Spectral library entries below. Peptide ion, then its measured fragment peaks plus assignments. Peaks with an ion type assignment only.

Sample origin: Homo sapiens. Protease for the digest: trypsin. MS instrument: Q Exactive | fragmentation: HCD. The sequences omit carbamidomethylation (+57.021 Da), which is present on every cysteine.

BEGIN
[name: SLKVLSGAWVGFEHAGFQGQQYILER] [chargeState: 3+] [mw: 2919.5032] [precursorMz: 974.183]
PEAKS
159.092  17 [imm W]
173.129  42 [a2]
175.119  28 [y1]
201.123  14 [b2]
304.162  10 [y2]
329.218  31 [b3]
341.255  12 [int. LKV]
400.292  9 [a4]
410.277  27 [b4-H2O]
417.246  19 [y3]
428.288  100 [b4]
530.331  11 [y4]
541.371  30 [b5]
693.393  10 [y5]
773.892  18 [y13^2]
774.393  21 [y13^2 M+1]
821.450  9 [y6]
907.475  13 [y24^3]
940.460  25 [y16^2]
989.994  19 [y17^2]
1006.532  30 [y8]
1083.033  24 [y18^2]
1118.550  13 [y19^2]
1134.590  22 [y9]
1147.061  28 [y20^2]
1190.580  60 [y21^2]
1247.130  62 [y22^2]
1281.650  10 [y10]
1296.663  38 [y23^2]
1338.682  53 [y11]
1360.689  11 [y24^2]
1409.717  44 [y12]
1546.788  22 [y13]
1675.814  12 [y14]
1879.916  30 [y16]
END
ID confidence: high

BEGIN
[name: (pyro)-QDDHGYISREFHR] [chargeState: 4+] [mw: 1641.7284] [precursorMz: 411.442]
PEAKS
136.076  91 [imm Y]
158.093  15 [y1-NH3]
175.119  100 [y1]
416.216  44 [y6^2]
434.556  18 [y10^3]
434.891  25 [y10^3 M+1]
472.758  32 [y7^2]
536.176  12 [b5]
582.799  61 [y9^2]
END
ID confidence: high